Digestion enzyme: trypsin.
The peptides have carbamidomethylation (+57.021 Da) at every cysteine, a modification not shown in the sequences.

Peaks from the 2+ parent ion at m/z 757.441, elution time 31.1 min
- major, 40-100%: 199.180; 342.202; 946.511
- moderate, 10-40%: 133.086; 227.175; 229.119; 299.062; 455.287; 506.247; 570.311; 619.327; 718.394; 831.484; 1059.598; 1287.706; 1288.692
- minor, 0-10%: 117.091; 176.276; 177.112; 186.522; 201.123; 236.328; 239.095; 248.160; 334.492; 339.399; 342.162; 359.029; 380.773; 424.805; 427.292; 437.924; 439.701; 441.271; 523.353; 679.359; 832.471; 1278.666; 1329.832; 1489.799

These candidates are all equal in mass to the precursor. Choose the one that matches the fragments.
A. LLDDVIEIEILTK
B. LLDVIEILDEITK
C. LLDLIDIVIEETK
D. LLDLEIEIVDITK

Option: C; peptide: LLDLIDIVIEETK.

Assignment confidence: very high, 99%
Marked peaks:
199.180: a2
201.123: int LD-CO
227.175: b2
229.119: int LD
248.160: y2
342.202: b3
427.292: a4
441.271: int IDIV
455.287: b4
506.247: y4
619.327: y5
718.394: y6
831.484: y7
946.511: y8
1059.598: y9
1287.706: y11